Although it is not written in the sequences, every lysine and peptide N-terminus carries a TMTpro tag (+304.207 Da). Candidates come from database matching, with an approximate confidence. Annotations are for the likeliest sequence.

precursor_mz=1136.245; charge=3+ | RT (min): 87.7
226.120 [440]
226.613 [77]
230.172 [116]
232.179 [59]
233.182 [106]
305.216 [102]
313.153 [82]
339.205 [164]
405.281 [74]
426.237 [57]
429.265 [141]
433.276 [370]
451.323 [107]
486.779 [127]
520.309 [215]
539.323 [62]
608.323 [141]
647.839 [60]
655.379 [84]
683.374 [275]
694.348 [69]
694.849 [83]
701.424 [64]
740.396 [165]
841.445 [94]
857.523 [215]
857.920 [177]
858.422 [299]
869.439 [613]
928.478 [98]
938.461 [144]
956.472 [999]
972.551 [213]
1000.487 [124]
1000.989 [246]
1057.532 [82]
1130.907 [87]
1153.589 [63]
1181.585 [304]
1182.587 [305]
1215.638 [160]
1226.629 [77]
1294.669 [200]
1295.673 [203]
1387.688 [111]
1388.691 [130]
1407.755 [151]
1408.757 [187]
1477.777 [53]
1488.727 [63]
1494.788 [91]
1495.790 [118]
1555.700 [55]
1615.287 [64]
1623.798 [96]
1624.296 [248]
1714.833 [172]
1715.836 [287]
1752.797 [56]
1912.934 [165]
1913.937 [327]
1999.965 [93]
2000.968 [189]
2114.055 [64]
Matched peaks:
451.323  y1+ +K
701.424  y3+ +SY
857.523  y4+ +R
429.265  y4++
972.551  y5+ +D
486.779  y5++
1215.638  y7+ +QD
608.323  y7++
1387.688  y9+ +GD
694.348  y9++
1714.833  y12+ +PTE
857.920  y12++
1912.934  y14+ +PT
1999.965  y15+ +S
1000.487  y15++
433.276  b1+ +Q
520.309  b2+ +S
683.374  b3+ +Y
740.396  b4+ +G
869.439  b5+ +E
956.472  b6+ +S
1181.585  b8+ +PQ
1294.669  b9+ +L
1407.755  b10+ +L
1494.788  b11+ +S
938.461  b6-H2O+
405.281  a1+
655.379  a3+
841.445  a5+
928.478  a6+
1153.589  a8+
226.120  int. PQ
313.153  int. SPQ
339.205  int. PQL
426.237  int. SPQL
539.323  int. PQLLS
305.216  tag ion
694.849  y9++ iso1
858.422  y12++ iso1
1000.989  y15++ iso1
1182.587  b8+ iso1
1295.673  b9+ iso1
1388.691  y9+ iso1
1408.757  b10+ iso1
1495.790  b11+ iso1
1715.836  y12+ iso1
1913.937  y14+ iso1
2000.968  y15+ iso1
Proposed sequence: QSYGESPQLLSPTPTEGDQDDRSYK
Confidence: 0.99
PTMs: only the fixed ones
Intensity explained: 87%
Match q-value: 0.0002
Observed mass: 3405.713 Da

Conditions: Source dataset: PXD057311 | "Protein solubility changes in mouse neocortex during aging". Organism(s): Mus musculus. Conditions of this sample: run type: fraction series; material: neocortex; fraction: basic pH fraction 54. Digestion enzyme: trypsin. Instrument used: Orbitrap Exploris 480. Fragmentation used: HCD.